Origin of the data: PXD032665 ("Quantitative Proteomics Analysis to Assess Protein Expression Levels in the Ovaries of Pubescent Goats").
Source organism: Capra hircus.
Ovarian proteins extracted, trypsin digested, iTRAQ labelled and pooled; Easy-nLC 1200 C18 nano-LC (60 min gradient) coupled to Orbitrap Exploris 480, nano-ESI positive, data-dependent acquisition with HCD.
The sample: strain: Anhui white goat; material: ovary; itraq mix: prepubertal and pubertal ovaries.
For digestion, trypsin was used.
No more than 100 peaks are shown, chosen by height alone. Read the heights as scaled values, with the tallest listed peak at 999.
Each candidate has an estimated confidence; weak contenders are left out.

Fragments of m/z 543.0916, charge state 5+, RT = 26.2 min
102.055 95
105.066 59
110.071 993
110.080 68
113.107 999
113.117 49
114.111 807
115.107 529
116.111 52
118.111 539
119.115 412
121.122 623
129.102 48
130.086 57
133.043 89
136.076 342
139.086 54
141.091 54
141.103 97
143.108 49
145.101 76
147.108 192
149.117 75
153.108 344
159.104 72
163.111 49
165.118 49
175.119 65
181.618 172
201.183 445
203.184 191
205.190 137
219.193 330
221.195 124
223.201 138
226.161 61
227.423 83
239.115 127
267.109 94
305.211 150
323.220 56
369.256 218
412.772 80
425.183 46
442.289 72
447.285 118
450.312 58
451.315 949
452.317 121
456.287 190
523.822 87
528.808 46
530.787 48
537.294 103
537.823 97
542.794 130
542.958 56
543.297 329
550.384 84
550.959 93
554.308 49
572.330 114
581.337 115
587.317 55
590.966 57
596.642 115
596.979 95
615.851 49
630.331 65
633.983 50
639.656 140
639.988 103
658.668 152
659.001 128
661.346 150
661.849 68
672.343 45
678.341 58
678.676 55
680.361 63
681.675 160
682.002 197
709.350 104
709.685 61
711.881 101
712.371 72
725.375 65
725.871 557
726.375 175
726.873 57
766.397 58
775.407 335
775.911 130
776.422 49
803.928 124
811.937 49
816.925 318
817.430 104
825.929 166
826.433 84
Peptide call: (itraq8)-K(itraq8)SSYSC(cam)EVTHEGSTVK(itraq8) (99%)
Formula: C95[13C]21H191N30[15N]3O38S; Precursor mass error: -5.4 ppm; Intensity explained: 65%; Order not shown by the fragments: S13-T14
Fragment assignments: 451.32 is y1, 226.16 is y1²⁺, 550.38 is y2, 369.26 is b1²⁺, 412.77 is b2²⁺, 456.29 is b3²⁺, 537.82 is b4²⁺, 581.34 is b5²⁺, 661.35 is b6²⁺, 725.87 is b7²⁺, 775.41 is b8²⁺, 825.93 is b9²⁺, 596.64 is b10³⁺, 639.66 is b11³⁺, 658.67 is b12³⁺, 447.29 is b3-H2O²⁺, 572.33 is b5-H2O²⁺, 766.40 is b8-H2O²⁺, 816.93 is b9-H2O²⁺, 267.11 is int. HE, 102.06 is imm(E), 110.07 is imm(H), 133.04 is imm(C(cam)), 136.08 is imm(Y), 305.21 is intact tag, 113.11 is tag reporter, 113.12 is tag reporter, 114.11 is tag reporter, 115.11 is tag reporter, 116.11 is tag reporter, 118.11 is tag reporter, 119.12 is tag reporter, 121.12 is tag reporter, 452.32 is y1 iso1, 596.98 is b10³⁺ iso1, 639.99 is b11³⁺ iso1, 659.00 is b12³⁺ iso1, 661.85 is b6²⁺ iso1, 726.38 is b7²⁺ iso1, 726.87 is b7²⁺ iso2, 775.91 is b8²⁺ iso1, 817.43 is b9-H2O²⁺ iso1, 826.43 is b9²⁺ iso1